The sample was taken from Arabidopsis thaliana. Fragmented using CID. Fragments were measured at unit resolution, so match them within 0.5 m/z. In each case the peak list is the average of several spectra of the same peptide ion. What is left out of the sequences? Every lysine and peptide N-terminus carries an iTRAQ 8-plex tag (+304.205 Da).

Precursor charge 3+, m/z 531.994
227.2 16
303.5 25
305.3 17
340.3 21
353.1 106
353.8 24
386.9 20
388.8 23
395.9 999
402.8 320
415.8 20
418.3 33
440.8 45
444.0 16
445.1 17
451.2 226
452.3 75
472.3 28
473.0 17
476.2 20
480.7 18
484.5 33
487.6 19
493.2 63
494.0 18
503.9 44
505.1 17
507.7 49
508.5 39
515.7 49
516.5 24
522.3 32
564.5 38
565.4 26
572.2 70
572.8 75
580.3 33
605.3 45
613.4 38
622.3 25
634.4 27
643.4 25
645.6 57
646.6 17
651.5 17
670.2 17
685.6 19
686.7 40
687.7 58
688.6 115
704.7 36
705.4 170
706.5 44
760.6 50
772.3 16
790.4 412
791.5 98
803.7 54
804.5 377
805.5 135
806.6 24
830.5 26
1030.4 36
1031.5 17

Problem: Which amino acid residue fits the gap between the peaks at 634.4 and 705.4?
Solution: They sit 71.0 apart, and that matches alanine (A) (residue mass 71.0).

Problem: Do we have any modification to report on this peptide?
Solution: No, none.

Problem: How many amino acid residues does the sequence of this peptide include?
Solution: A total of 9 residues.

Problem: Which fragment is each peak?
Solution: 790.4 = y4, 395.9 = y4++, 634.4 = b3, 705.4 = b4, 353.1 = b4++, 804.5 = b5, 402.8 = b5++, 451.2 = y1 or b6++, 706.5 = b4 13C, 791.5 = y4 13C, 805.5 = b5 13C

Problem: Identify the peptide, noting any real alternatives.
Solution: SIEAVPELK 99%